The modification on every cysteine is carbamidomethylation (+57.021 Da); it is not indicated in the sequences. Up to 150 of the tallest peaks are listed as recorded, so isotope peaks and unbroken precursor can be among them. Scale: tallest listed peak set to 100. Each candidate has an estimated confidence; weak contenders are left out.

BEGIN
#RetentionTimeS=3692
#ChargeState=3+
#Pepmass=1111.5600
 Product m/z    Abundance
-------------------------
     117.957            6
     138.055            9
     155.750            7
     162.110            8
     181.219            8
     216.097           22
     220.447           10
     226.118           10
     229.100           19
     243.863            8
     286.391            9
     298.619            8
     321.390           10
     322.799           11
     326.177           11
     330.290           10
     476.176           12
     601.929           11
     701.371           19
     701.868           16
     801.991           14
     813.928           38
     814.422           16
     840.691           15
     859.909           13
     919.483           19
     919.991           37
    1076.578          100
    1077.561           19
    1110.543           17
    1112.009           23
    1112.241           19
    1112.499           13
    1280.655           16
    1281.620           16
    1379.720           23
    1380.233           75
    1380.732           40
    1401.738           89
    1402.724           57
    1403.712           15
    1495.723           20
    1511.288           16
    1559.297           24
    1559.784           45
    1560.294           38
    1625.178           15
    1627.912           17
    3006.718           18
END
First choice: SQPMMPVSRPMGPVPNPQPIDPASLEEFKR
Confidence in the match: 0.60
Other candidates: none found
Precursor neutral mass: 3331.658 Da
Annotated peaks: b2 216.097 | QP internal 226.118 | PM internal 229.100 | y12(2+) 701.371 | y12(2+) M+1 701.868 | y14(2+) 813.928 | y16(2+) 919.483 | y16(2+) M+1 919.991 | y9 1076.578 | y25(2+) 1379.720 | y25(2+) M+1 1380.233 | y25(2+) M+2 1380.732 | y12 1401.738 | b14 1495.723 | y28(2+) 1559.297

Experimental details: The sample analysed here came from Homo sapiens. Proteolysis: trypsin. Fragmentation: HCD.